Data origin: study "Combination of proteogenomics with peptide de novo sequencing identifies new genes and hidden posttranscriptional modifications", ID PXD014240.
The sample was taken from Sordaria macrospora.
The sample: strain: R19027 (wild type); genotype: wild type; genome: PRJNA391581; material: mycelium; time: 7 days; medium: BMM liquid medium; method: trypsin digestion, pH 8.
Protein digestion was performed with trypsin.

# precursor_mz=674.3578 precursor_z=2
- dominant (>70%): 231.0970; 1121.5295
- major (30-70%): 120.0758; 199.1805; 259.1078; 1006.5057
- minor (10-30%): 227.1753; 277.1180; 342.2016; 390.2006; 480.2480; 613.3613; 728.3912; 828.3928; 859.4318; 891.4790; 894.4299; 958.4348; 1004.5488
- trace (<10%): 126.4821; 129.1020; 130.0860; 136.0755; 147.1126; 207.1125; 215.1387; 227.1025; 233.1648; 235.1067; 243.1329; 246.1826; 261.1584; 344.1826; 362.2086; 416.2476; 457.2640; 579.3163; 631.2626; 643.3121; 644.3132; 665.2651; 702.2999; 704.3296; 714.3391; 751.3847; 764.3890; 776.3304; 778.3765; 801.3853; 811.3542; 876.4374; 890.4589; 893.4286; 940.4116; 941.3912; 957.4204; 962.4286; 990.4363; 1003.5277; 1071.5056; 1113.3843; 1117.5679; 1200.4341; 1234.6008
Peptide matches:
1. LIDFMDRPEVL (prob. 0.90)
PTMs: none
Calculated mass: 1346.6904 Da
Intensity explained: 38%
Backbone bonds with an ion: 7 of 10
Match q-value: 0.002
Protein match: RNA helicase (SMACR_05246, A0A8S8ZUH8)
Species: Sordaria macrospora
Specificity: one end was not made by the enzyme
Order not shown by the fragments: P8-L11
Fragment ions:
a2 199.1805
b2 227.1753
b3 342.2016
y4 457.2640
y5 613.3613
y6 728.3912
y7 859.4318
y8 1006.5057
y9 1121.5295
y10 1234.6008